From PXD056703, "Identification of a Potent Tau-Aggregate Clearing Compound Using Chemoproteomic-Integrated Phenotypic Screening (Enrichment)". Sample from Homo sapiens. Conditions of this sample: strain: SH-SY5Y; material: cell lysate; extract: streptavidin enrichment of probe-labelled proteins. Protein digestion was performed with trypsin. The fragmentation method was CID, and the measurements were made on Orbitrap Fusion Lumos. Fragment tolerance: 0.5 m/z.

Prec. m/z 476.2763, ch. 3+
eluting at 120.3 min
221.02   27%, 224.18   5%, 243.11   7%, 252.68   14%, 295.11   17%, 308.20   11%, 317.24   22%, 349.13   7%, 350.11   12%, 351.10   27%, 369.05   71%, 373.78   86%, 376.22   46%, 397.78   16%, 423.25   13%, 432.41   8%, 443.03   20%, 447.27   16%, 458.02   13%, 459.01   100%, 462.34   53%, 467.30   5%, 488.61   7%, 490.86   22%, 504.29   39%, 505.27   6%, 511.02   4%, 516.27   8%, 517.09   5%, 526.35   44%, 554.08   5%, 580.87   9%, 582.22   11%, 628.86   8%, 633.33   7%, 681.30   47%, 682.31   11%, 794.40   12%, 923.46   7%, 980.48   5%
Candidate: FSYLAVIEGAK[+229.1629] (99%)
Modified residues: a TMT 6/10/11-plex tag on K11
Formula: C65[13C]4H108N13[15N]O18
Calculated mass: 1425.8071 Da
Precursor mass error: +0.0 ppm
Bond coverage: 7 of 10
Protein: Tyrosine-protein phosphatase non-receptor type 1 (PTPN1, P18031)
Position in protein: 269-279
Taxon: Homo sapiens
Neutral mass: 1425.807 Da
Residues whose order the peaks leave open: F1-L4
Peak labels:
221.02   27% ?, 224.18   5% y2^2, 243.11   7% ?, 252.68   14% y3^2, 295.11   17% ?, 308.20   11% ?, 317.24   22% y4^2, 349.13   7% ?, 350.11   12% ?, 351.10   27% ?, 369.05   71% ?, 373.78   86% y5^2, 376.22   46% y1, 397.78   16% b7^2, 423.25   13% y6^2, 432.41   8% ?, 443.03   20% ?, 447.27   16% y2, 458.02   13% ?, 459.01   100% y7^2, 462.34   53% b8^2, 467.30   5% ?, 488.61   7% ?, 490.86   22% b9^2, 504.29   39% y3, 505.27   6% y3+i, 511.02   4% ?, 516.27   8% ?, 517.09   5% ?, 526.35   44% b10^2, 554.08   5% ?, 580.87   9% ?, 582.22   11% b5, 628.86   8% ?, 633.33   7% y4, 681.30   47% b6, 682.31   11% b6+i, 794.40   12% b7, 923.46   7% b8, 980.48   5% b9